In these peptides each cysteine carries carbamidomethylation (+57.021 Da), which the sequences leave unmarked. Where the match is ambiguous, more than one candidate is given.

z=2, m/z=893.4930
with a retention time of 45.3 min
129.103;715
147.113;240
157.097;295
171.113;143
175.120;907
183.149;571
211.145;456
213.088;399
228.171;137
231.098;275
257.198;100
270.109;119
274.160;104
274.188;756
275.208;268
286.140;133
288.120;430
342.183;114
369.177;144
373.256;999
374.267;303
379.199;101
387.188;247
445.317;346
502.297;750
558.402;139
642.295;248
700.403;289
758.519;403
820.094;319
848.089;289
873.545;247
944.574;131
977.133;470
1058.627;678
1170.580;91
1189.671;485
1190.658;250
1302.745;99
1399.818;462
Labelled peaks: 129.10 [a2], 1058.63 [y10], 1189.67 [y11], 1399.82 [y13], 288.12 [GET internal], 758.52 [y7], 445.32 [y4], 157.10 [b2], 700.40 [y13^2+], 275.21 [y2], 642.30 [PLMNAD internal], 387.19 [b4], 873.55 [y8], 147.11 [y1], 369.18 [b4-18], 558.40 [y5], 286.14 [b3], 944.57 [y9], 270.11 [GET-18 internal], 342.18 [PLM internal], 257.20 [y2-18], 1302.75 [y12]
Candidate: VGETPLMNADSILAVKK [0.99]
Mods: none
Chemical formula: C78H136N20O25S
Theoretical neutral mass: 1784.9706 Da
Error: +0.5 ppm
Explained intensity: 46%
Backbone bonds with an ion: 13 of 16
Measured neutral mass: 1784.971 Da

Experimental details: The sample is from Homo sapiens. The digesting enzyme was trypsin. The technique used to fragment the peptides was HCD.